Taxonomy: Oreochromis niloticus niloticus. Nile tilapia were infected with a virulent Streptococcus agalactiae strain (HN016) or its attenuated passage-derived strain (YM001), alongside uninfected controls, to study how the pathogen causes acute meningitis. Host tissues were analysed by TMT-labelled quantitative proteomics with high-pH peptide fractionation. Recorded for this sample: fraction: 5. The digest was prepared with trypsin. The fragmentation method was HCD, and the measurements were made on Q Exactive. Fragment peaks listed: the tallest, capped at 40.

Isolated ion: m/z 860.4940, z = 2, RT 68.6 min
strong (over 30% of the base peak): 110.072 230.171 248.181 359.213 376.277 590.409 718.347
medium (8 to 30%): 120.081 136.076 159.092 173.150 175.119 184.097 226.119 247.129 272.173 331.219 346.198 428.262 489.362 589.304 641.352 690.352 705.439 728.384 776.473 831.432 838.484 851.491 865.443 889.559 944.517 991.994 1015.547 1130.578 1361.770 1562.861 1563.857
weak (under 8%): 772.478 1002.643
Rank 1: [TMT6plex]-ETEEILADTLK[TMT6plex]
Chance of being right: 99%
Modified residues: a TMT 6/10/11-plex tag on the N-terminus and a TMT 6/10/11-plex tag on K11; Calculated mass: 1718.9708 Da; Mass error: +1.6 ppm; Share of listed intensity explained: 59%; Bond coverage: 9 of 10; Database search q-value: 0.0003; Protein match: Eukaryotic translation initiation factor 6 (EIF6, I3KQH6); Neutral mass: 1718.973 Da; Residues the ladder does not order: T2-E3
Peak assignments: 230.17 is whole tag | 331.22 is a1 | 359.21 is b1 | 376.28 is y1 | 489.36 is y2 | 589.30 is b3 | 590.41 is y3 | 690.35 is a4 | 705.44 is y4 | 718.35 is b4 | 776.47 is y5 | 831.43 is b5 | 851.49 is p-H2O²⁺ | 889.56 is y6 | 944.52 is b6 | 1002.64 is y7 | 1015.55 is b7 | 1130.58 is b8 | 1361.77 is y10